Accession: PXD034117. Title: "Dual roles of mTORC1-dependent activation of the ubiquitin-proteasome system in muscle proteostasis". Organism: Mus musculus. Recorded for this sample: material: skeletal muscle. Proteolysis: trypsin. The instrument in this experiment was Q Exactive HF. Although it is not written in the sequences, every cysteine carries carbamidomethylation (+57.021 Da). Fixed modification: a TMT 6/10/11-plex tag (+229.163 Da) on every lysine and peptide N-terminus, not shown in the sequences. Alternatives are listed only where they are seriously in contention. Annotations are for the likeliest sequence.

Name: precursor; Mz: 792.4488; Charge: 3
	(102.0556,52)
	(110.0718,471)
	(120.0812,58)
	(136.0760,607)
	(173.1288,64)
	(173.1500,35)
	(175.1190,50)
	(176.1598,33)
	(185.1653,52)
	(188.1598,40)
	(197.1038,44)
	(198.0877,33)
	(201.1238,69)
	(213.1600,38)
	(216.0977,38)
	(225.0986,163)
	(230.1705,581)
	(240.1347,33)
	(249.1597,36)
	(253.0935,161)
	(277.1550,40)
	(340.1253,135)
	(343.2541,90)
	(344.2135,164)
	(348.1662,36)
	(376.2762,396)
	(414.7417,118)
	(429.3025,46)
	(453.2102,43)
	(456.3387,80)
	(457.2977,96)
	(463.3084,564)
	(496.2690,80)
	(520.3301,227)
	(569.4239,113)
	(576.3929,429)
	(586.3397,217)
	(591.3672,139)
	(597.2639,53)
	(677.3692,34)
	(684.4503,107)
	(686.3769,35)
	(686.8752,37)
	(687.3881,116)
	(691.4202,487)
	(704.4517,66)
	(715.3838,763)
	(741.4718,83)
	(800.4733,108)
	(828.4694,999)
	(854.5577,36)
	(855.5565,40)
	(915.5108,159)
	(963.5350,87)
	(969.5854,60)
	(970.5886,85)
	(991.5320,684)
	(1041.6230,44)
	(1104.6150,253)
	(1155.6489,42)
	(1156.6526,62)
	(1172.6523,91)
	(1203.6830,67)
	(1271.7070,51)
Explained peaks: 102.0556 = E immonium | 110.0718 = H immonium | 136.0760 = Y immonium | 173.1288 = int SL-CO | 185.1653 = int LV-CO | 197.1038 = int SH-CO | 201.1238 = int SL | 213.1600 = int LV | 225.0986 = int SH | 230.1705 = tag ion | 249.1597 = int LY-CO | 253.0935 = int HD | 277.1550 = int LY | 340.1253 = int SHD | 344.2135 = b1 | 376.2762 = y1 | 414.7417 = y5++ | 429.3025 = a2 | 453.2102 = int LSHD | 457.2977 = b2 | 463.3084 = y2 | 576.3929 = y3 | 586.3397 = b3 | 687.3881 = a4 | 691.4202 = y4 | 715.3838 = b4 | 800.4733 = a5 | 828.4694 = b5 | 915.5108 = y6 | 963.5350 = a6 | 991.5320 = b6 | 1104.6150 = b7 | 1172.6523 = y9 | 1203.6830 = b8 | 1271.7070 = y10
Peptide: NLEELYLVGSLSHDISK (secure)
Molecular formula: C101[13C]8H177N23[15N]2O33
Calculated mass: 2374.3150 Da
Error: +4.0 ppm
Intensity explained: 82%
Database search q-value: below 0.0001
Protein match: Volume-regulated anion channel subunit LRRC8C (Lrrc8c, Q8R502)
Residues: 515-531
Neutral mass: 2374.325 Da
Order not shown by the fragments: G9-L11